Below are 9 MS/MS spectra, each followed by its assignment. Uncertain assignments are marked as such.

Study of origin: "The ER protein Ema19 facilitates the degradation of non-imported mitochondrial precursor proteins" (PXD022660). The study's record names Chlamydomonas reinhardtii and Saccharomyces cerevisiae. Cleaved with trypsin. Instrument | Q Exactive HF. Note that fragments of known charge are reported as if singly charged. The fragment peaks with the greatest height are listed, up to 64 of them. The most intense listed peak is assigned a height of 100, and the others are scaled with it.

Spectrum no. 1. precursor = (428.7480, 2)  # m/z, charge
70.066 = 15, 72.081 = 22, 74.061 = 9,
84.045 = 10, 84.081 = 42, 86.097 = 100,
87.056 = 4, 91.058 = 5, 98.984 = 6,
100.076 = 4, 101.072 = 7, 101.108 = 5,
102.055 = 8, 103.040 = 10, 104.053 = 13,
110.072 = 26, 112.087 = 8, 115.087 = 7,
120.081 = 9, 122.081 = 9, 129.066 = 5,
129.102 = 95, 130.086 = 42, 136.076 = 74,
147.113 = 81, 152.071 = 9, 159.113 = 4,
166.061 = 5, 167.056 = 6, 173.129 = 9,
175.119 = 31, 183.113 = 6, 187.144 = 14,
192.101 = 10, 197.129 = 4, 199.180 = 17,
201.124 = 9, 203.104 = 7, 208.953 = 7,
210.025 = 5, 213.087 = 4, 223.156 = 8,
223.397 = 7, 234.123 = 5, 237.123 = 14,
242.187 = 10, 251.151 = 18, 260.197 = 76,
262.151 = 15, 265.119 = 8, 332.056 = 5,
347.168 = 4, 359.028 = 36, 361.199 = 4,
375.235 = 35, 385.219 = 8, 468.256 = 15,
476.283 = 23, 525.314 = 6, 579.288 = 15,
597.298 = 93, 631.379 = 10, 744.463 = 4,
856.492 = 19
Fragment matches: none made
Sequence: unidentified
Measured neutral mass: 855.481 Da

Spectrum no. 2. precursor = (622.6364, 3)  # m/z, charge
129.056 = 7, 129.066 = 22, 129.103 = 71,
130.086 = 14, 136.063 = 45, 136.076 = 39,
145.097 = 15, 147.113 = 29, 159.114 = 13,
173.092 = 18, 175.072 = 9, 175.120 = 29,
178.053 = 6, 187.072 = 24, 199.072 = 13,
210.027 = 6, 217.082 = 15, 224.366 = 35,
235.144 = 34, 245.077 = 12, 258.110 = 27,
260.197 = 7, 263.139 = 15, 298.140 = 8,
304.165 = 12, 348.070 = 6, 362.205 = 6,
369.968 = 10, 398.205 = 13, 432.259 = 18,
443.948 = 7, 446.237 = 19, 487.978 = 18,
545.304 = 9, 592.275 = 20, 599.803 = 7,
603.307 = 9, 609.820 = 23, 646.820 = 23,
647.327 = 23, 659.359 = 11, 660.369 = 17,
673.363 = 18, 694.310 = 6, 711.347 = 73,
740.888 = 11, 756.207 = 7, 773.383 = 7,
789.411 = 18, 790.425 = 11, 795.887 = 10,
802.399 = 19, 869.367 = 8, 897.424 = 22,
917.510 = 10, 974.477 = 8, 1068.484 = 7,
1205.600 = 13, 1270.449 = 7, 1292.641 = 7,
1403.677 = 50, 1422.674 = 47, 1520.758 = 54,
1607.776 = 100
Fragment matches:
  1607.78 y14+
  711.35 y12++
  1520.76 y13+
  1403.68 y12-H2O+
  175.12 y1+
  258.11 b3+
  187.07 int(GE)
  647.33 y11++ iso1
  646.82 y11++
  129.07 b2+
  897.42 y16++
  789.41 y6+
  432.26 y3+
  660.37 y5+
  217.08 int(ES)
  1205.60 y10+
  199.07 int(ES-H2O)
  304.17 y2+
  795.89 y14-NH3++
  917.51 y7+
  603.31 y10++
  175.07 int(SS)
  1292.64 y11+
Sequence: AGESVESSNSKEVEKER isolated at M+1 - almost certain
Cleavages seen: 13 of 16
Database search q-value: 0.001
From protein: ATP-dependent clpX-like chaperone, mitochondrial (MCX1, P38323)
Position in protein: 302-318
Measured neutral mass: 1864.887 Da (M+1 peak)

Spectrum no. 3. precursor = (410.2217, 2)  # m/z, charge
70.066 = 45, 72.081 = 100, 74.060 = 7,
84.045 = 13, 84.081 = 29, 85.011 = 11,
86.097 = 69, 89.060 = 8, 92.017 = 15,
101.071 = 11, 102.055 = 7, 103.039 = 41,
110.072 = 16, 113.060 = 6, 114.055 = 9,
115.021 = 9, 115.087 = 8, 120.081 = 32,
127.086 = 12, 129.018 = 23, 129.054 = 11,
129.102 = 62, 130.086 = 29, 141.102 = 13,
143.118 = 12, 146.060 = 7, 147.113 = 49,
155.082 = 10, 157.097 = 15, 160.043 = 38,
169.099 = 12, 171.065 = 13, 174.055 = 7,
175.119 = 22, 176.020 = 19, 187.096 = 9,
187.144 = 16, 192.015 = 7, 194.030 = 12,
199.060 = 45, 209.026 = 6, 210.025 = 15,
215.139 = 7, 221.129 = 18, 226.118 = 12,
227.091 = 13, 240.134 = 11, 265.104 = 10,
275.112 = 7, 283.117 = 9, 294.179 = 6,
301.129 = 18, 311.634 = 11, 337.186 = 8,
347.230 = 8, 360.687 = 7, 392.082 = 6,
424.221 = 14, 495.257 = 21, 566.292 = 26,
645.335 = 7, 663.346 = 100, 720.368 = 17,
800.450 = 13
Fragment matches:
  72.08 imm(V)
  663.35 y6+
  129.10 a2+
  147.11 y1+
  70.07 imm(P)
  130.09 y1-NH3+
  84.08 imm(K-NH3)
  566.29 y5+
  495.26 y4+
  720.37 y7+
  157.10 b2+
  424.22 y3+
  141.10 int(PA-CO)
  127.09 int(GP-CO)
  169.10 int(PA)
  226.12 int(GPA)
  240.13 int(PAA)
  155.08 int(GP)
  337.19 y2+
  645.34 y6-H2O+
  360.69 y7++
Sequence: VGPAASW(kyn)K - highly likely
Cleavages seen: 7 of 7
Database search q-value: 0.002
From protein: Phosphatidylinositol-3-phosphatase SAC1 (SAC1, P32368)
Position in protein: 142-149
Measured neutral mass: 818.429 Da

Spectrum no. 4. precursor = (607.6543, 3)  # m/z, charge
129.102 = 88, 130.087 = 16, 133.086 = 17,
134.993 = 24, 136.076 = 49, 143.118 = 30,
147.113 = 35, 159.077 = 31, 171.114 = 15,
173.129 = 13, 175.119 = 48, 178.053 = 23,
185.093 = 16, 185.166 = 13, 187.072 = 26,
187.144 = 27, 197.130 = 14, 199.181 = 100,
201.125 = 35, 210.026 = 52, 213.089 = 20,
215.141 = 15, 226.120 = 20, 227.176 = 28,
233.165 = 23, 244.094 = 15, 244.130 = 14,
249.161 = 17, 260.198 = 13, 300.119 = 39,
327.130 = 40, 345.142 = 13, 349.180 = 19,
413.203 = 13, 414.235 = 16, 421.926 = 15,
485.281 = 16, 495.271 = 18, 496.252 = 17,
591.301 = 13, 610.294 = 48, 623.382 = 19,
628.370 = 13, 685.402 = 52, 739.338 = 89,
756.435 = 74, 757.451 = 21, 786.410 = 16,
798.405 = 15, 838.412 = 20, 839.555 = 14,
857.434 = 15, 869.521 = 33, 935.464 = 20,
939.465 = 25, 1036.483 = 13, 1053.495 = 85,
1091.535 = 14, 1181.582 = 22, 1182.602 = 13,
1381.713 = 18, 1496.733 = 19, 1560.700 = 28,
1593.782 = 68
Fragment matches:
  199.18 a2+
  739.34 y6+
  1053.50 y9+
  1593.78 y14+
  175.12 y1+
  610.29 y5+
  300.12 int(PDS)
  227.18 b2+
  939.47 y8+
  1181.58 y10+
  838.41 y7+
  349.18 y3+
  1496.73 y13+
  1381.71 y12+
  496.25 y4+
  591.30 y10++
  413.20 int(LPDS)
  1036.48 y9-NH3+
Sequence: LLPDSIKNTVENFSSR isolated at M+1 - almost certain
Cleavages seen: 12 of 15
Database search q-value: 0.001
From protein: Lysophospholipase NTE1 (NTE1, Q04958)
Position in protein: 1325-1340
Measured neutral mass: 1819.941 Da (M+1 peak)

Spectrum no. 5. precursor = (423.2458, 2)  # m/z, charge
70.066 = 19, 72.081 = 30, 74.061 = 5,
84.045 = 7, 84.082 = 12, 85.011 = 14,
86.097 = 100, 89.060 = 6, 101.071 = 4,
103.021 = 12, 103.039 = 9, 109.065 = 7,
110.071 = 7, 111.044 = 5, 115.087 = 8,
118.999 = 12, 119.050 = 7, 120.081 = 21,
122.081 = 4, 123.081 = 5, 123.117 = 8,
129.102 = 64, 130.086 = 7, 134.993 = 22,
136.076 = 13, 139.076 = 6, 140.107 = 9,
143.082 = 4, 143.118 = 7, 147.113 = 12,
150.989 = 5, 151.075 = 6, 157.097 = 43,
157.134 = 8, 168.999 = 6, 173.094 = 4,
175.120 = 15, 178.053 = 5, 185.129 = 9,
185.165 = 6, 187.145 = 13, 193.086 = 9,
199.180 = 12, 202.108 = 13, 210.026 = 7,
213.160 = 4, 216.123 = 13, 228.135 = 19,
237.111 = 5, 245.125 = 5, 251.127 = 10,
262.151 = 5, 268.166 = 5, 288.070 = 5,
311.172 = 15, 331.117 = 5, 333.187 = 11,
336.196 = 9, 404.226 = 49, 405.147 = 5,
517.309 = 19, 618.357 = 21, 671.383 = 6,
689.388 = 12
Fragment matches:
  86.10 imm(L/I)
  129.10 a1+
  404.23 y4+
  157.10 b1+
  618.36 y6+
  228.14 b2+
  517.31 y5+
  311.17 b3-H2O+
  175.12 y1+
  689.39 y7+
  333.19 y3+
  336.20 y7-H2O++
  185.13 int(LA)
  157.13 int(LA-CO)
  115.09 int(AA-CO)
  671.38 b7+
  262.15 y2+
  245.13 y2-NH3+
  74.06 imm(T)
  143.08 int(AA)
  173.09 int(AT)
Sequence: (carb)-LATLAASR - highly likely
Cleavages seen: 7 of 7
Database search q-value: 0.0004
From protein: Deoxycytidylate deaminase (DCD1, P06773)
Position in protein: 170-177
Measured neutral mass: 844.477 Da

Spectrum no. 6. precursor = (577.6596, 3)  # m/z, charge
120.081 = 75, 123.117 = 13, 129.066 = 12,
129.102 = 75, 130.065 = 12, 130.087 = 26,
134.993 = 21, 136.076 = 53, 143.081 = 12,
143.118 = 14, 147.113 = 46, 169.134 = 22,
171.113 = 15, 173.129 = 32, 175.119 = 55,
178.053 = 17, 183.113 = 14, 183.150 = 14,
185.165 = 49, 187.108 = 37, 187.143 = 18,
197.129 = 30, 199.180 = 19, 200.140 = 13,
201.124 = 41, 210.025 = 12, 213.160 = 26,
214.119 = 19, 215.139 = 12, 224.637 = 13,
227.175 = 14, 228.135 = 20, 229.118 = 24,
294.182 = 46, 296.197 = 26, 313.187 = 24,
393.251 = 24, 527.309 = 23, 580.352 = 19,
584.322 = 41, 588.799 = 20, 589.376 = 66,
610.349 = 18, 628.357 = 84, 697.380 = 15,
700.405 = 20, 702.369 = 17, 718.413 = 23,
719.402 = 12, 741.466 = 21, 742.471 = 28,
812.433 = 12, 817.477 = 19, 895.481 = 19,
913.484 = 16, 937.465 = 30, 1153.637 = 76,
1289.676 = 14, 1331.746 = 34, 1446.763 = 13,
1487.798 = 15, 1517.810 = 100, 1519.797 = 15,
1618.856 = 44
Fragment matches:
  628.36 b5+
  129.10 y1-H2O+
  120.08 imm(F)
  589.38 y5+
  294.18 y2+
  147.11 y1+
  197.13 y3++
  296.20 int(PVV)
  130.09 y1-NH3+
  393.25 y3+
  527.31 b4+
  718.41 y6+
  700.41 y6-H2O+
  817.48 y7+
  895.48 b8-H2O+
  610.35 b5-H2O+
  913.48 b8+
Sequence: IRWATPSTVEPVVFK isolated at M+1 - almost certain
Cleavages seen: 8 of 14
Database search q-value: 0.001
From protein: Eukaryotic translation initiation factor 3 subunit A (RPG1, P38249)
Position in protein: 40-54
Measured neutral mass: 1729.957 Da (M+1 peak)

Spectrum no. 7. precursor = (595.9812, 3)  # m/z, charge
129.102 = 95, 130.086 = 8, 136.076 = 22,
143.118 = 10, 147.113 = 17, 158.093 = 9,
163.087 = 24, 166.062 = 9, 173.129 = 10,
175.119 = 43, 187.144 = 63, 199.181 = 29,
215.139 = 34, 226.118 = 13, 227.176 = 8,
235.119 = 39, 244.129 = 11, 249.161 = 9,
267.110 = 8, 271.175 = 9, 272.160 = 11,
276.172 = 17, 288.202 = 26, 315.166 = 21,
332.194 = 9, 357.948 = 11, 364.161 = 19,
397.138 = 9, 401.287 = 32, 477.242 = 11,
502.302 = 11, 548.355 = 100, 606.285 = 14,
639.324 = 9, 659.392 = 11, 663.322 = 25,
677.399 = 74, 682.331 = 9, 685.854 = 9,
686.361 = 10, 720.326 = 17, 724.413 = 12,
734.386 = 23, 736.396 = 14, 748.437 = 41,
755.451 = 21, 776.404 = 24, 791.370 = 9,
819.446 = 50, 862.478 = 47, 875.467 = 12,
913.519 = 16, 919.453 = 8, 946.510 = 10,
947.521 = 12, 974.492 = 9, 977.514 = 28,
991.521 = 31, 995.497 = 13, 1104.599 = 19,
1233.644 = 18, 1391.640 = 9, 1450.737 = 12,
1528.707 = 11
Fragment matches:
  548.36 y4+
  677.40 y5+
  862.48 y7+
  175.12 y1+
  748.44 y6+
  401.29 y3+
  991.52 y8+
  288.20 y2+
  163.09 a1+
  734.39 y12++
  1104.60 y9+
  364.16 int(PHE)
  1233.64 y10+
  720.33 int(PHELEN)
  606.29 int(PHELE)
  1450.74 y12-NH3+
  659.39 y5-H2O+
  477.24 int(PHEL)
  686.36 y11++ iso1
  158.09 y1-NH3+
  682.33 b5+
  974.49 y8-NH3+
  271.18 y2-NH3+
  685.85 y11++
Sequence: (carb)-FKPHELENAEFLLR - highly likely
Cleavages seen: 12 of 13
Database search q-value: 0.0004
Measured neutral mass: 1784.922 Da

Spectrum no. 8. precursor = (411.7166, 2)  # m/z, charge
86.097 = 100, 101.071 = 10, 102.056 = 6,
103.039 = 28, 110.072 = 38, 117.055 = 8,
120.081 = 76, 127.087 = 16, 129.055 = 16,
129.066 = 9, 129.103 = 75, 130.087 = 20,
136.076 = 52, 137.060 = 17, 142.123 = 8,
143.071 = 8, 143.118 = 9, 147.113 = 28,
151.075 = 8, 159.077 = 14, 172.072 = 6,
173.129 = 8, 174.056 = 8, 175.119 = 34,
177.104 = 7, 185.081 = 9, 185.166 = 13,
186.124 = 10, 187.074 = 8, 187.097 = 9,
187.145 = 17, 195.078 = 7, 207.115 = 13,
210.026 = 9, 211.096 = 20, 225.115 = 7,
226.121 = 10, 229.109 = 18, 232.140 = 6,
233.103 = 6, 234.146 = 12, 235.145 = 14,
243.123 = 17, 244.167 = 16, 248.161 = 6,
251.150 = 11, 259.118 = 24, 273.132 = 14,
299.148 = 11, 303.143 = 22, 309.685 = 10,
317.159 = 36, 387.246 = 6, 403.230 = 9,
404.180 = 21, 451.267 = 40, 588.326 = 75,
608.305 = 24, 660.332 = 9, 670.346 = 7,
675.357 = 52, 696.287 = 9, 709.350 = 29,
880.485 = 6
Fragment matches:
  86.10 imm(L/I)
  129.10 y1-H2O+
  709.35 y6+
  147.11 y1+
  608.31 y5+
  130.09 y1-NH3+
  187.15 a2+
  234.15 y2+
Sequence: ITSTWSK - more likely than not
Measured neutral mass: 821.419 Da

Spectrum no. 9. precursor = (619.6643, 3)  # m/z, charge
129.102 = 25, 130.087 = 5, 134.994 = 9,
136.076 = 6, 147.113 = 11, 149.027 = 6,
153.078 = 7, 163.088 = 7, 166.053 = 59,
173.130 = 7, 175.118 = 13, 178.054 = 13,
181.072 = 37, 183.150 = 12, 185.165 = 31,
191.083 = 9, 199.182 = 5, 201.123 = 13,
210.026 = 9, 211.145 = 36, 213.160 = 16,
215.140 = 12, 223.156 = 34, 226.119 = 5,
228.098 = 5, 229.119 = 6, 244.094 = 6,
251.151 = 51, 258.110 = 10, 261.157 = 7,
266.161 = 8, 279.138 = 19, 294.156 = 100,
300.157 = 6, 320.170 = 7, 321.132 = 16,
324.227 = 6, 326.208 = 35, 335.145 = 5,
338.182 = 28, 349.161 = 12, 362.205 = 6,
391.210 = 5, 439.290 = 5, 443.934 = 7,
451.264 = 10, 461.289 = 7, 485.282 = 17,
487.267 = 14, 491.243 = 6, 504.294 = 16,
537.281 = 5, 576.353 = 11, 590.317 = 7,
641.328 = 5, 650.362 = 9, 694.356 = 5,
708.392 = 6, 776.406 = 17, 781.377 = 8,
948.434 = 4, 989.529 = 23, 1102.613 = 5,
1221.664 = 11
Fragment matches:
  166.05 y1+
  338.18 b3+
  279.14 y2+
  201.12 b2+
  215.14 y2-CH4SO+
  576.35 y5+
  451.26 b4+
  173.13 a2+
  320.17 b3-H2O+
  708.39 b7+
  641.33 b12++
Sequence: SIHITGVSNKEDLALIM(ox) - highly likely
Cleavages seen: 7 of 16
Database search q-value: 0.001
From protein: Multifunctional protein URA2 (URA2, P07259)
Position in protein: 1651-1667
Measured neutral mass: 1855.971 Da